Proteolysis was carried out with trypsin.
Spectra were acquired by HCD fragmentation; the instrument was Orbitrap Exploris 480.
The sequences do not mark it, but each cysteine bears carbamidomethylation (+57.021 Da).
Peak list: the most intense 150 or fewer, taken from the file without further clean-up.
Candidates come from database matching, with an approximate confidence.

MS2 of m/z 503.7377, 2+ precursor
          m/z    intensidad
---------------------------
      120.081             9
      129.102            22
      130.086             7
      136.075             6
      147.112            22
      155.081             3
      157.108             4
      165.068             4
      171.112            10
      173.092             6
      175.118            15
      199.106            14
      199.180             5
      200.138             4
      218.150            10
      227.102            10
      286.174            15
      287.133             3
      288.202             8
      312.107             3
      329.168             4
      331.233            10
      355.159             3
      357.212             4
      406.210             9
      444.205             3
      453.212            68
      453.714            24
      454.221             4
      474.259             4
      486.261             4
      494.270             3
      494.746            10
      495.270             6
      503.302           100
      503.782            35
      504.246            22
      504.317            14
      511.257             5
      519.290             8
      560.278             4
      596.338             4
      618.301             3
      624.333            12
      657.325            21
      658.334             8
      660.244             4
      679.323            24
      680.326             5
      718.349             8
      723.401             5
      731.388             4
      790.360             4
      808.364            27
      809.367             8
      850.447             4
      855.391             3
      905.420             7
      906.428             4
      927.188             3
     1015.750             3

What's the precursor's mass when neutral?
The neutral mass is 1005.461 Da, from (m/z − 1.00728) × 2.

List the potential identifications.
TPECICVK
Conf.: 0.99
Other possibilities: none close

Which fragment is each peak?
453.21 y_7^2, 808.36 y_6, 679.32 y_5, 453.71 y_7^2 M+1, 129.10 y_1-H2O, 147.11 y_1, 199.11 b_2, 227.10 PE internal, 171.11 a_2, 406.21 y_3, 809.37 y_6 M+1, 519.29 y_4, 905.42 y_7, 130.09 y_1-NH3, 680.33 y_5 M+1, 906.43 y_7 M+1, 660.24 PECIC internal, 790.36 y_6-H2O, 444.21 y_7-H2O^2

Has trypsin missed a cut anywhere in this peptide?
It has none.